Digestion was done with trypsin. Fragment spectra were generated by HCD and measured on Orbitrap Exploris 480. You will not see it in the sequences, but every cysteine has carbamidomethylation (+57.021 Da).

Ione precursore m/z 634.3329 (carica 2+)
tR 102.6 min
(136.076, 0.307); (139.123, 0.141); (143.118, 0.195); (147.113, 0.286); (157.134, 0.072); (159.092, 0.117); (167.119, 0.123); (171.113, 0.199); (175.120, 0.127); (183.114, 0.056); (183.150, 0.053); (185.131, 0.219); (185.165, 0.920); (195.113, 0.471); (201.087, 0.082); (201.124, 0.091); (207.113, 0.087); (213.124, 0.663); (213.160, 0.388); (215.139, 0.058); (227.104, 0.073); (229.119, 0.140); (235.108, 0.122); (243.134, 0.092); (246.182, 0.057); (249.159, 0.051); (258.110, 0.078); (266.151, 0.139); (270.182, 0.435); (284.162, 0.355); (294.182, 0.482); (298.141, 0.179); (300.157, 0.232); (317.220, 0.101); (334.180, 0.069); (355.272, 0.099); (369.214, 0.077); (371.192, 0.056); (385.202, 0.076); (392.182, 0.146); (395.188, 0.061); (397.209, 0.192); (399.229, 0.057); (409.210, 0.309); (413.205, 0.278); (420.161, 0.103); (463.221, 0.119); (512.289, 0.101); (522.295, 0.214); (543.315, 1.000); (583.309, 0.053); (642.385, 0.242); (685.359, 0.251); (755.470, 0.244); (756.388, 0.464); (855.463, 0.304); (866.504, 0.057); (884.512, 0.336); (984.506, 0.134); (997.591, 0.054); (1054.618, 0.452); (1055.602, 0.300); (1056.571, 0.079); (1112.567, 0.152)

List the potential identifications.
(+42.01)-LGAEVAYIDFK (confidence 85%)

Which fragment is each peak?
y1 (147.11); y2 (294.18); y3 (409.21); y4 (522.30); y5 (685.36); y7 (855.46); y8 (984.51); y10 (1112.57); b2 (213.12); b3 (284.16); b4 (413.21); b6 (583.31); y3-NH3 (392.18); y5-H2O^2 (334.18); b2-H2O (195.11); b3-H2O (266.15); a2 (185.13); int VA-CO (143.12); int VA (171.11); int AE (201.09); int EV-CO (201.12); int AY-CO (207.11); int EV (229.12); int AY (235.11); int GAE (258.11); int AEV (300.16); int AEVA (371.19); int EVAY (463.22); Imm-Y (136.08)

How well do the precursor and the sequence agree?
Calculation gives m/z 634.3321, hence an error of +1.3 ppm.

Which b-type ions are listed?
b2, b3, b4 and b6.

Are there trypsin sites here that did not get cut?
No site was missed.

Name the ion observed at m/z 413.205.
Peak at m/z 413.205, assigned b4: the first 4 residues (LGAE), charge 1+.